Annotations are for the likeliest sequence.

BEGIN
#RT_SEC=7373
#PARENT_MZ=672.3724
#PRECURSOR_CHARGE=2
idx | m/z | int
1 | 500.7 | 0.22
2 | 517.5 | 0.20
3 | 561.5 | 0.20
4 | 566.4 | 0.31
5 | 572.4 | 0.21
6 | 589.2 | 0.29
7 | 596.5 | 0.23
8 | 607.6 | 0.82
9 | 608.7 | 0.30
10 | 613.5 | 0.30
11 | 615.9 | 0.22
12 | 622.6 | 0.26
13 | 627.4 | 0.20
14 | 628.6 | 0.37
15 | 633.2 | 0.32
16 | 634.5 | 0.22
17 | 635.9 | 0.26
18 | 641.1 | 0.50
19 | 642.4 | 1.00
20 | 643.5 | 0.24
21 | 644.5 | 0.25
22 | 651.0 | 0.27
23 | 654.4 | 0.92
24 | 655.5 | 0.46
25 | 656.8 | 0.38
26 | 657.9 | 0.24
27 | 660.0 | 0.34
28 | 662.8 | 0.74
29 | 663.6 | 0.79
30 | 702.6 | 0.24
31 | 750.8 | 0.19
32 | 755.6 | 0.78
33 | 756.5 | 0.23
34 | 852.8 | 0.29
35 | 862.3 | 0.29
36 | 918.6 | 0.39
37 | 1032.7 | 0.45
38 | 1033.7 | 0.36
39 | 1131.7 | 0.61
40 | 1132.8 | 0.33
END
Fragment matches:
642.4,y5
755.6,y6 +I
918.6,y7 +Y
1032.7,y8 +N
1131.7,y9 +V
566.4,y9(2+)
589.2,b5
702.6,b6 +I
572.4,b5-17
663.6,p-18(2+)
643.5,y5 iso1
756.5,y6 iso1
1033.7,y8 iso1
1132.8,y9 iso1
Assignment: VLVNYIYFNAK
Confidence: confident
Competing matches: none in contention
PTMs: none; Precursor mass error: +1.3 ppm; Matched intensity: 41%; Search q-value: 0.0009; Order not fixed by the main ion series: V1-L2, Y7-K11

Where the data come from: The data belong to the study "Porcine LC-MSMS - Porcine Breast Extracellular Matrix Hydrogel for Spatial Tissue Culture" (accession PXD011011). Species sampled: Sus scrofa domesticus. The sample: material: decellularized breast fatty tissue extracellular matrix. Proteins were cut into peptides with trypsin. The spectra were recorded on LTQ Orbitrap Elite. Low-resolution MS/MS; allow 0.5 m/z on fragment masses.